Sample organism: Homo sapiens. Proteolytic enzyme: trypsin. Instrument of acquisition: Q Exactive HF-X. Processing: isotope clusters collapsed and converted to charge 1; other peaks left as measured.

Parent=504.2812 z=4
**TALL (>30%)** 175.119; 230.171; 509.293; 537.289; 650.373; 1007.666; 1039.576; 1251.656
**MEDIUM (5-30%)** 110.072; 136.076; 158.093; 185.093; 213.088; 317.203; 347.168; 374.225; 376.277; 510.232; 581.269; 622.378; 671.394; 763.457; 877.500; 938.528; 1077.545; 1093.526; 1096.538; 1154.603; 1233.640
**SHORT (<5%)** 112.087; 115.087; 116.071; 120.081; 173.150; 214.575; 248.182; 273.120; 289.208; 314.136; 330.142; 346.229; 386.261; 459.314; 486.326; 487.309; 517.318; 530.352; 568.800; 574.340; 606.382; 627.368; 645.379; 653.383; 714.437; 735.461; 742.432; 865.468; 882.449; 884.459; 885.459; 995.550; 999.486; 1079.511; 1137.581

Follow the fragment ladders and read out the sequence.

A neutral mass of 2013.096 Da follows from the precursor at m/z 504.2812 with charge 4+.

Reading from the C-terminal end, the y series starts at water plus a proton (19.018):
y1 175.119: +156.101 = R
y3 347.168: +172.049 = a gap that could be D + G
y4 510.232: +163.064 = Y
y5 581.269: +71.037 = A
y6 938.528: +357.259 = K(+229.16)
y7 1039.576: +101.048 = T
y8 1154.603: +115.027 = D
y9 1251.656: +97.053 = P
Last y ion to whole peptide (MH+): 762.45 = an open gap

b-ion series, N-terminus onward, starting at 1.007 (a proton):
b1 317.203: +316.196 = S with the terminal +229.16
b2 374.225: +57.022 = G
b3 537.289: +163.064 = Y
b4 650.373: +113.084 = L/I
b5 763.457: +113.084 = L/I

So far the sequence reads [+229.1629]-SGYLLPDTK[+229.1629]AY(172.049 Da)R, with masses in place of the unread parts. L is written for L/I.

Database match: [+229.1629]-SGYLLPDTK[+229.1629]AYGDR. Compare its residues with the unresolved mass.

172.049 Da is GD, whose residues add up to 172.048.
Whole peptide: calculated 2013.094 Da, measured 2013.096.

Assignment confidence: 0.99
Assignments:
m/z 537.289: b3+
m/z 1251.656: y9+
m/z 650.373: b4+
m/z 509.293: a3+
m/z 1039.576: y7+
m/z 175.119: y1+
m/z 230.171: cleaved tag
m/z 1154.603: y8+
m/z 374.225: b2+
m/z 622.378: a4+
m/z 136.076: Imm-Y
m/z 213.088: internal PD
m/z 581.269: y5+
m/z 671.394: internal PDTK[+229.1629]
m/z 510.232: y4+
m/z 938.528: y6+
m/z 185.093: internal PD-CO
m/z 1233.640: y9-H2O+
m/z 317.203: b1+
m/z 158.093: y1-NH3+
m/z 763.457: b5+
m/z 347.168: y3+
m/z 742.432: internal PDTK[+229.1629]A
m/z 112.087: Imm-R-NH3
m/z 330.142: y3-NH3+
m/z 530.352: internal TK[+229.1629]A
m/z 568.800: y8-H2O++
m/z 574.340: internal DTK[+229.1629]
m/z 459.314: internal TK[+229.1629]
m/z 273.120: y2-NH3+
m/z 645.379: internal DTK[+229.1629]A
m/z 346.229: a2+
m/z 1137.581: y8-NH3+
m/z 735.461: a5+
m/z 314.136: internal PDT
m/z 289.208: a1+